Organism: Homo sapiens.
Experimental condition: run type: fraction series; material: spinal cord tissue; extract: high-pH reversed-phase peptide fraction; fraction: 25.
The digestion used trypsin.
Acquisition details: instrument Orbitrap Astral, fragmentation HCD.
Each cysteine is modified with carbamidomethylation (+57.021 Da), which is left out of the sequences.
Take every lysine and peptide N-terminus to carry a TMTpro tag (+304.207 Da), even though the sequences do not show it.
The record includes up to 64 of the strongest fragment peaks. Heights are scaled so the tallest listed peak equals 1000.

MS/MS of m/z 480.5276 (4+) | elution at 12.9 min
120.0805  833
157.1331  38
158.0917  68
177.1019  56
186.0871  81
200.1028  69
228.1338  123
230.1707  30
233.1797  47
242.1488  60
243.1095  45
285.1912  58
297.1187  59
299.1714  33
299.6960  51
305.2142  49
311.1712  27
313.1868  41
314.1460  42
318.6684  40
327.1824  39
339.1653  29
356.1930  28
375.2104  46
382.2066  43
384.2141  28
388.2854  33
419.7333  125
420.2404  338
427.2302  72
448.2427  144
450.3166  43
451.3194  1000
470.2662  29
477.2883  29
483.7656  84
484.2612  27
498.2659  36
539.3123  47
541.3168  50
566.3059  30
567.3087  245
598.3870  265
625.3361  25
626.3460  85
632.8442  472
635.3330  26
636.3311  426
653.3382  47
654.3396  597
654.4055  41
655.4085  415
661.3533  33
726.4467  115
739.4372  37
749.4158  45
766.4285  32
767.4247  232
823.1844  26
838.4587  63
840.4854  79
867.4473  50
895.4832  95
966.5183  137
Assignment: DFSLAGALNAGFK
Conf.: 99%
Monoisotopic mass: 1918.0809 Da
Mass error: +0.2 ppm
Matched intensity: 74%
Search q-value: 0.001
Protein: Glial fibrillary acidic protein (GFAP, P14136)
Measured neutral mass: 1918.081 Da
Order not shown by the fragments: none
Peaks accounted for: Imm-F 120.0805 | int(NA-CO) 158.0917 | int(NA) 186.0871 | int(AGA) 200.1028 | int(LN) 228.1338 | int(LAG) 242.1488 | int(NAG) 243.1095 | int(ALN) 299.1714 | y2(2+) 299.6960 | whole tag 305.2142 | int(LAGA) 313.1868 | int(GALN) 356.1930 | b1 420.2404 | y1 451.3194 | y6(2+) 477.2883 | a2 539.3123 | y8(2+) 541.3168 | b2 567.3087 | y2 598.3870 | a3 626.3460 | b3-H2O 636.3311 | b3 654.3396 | y3 655.4085 | y4 726.4467 | b4-H2O 749.4158 | b4 767.4247 | b5 838.4587 | y5 840.4854 | b6 895.4832 | b7 966.5183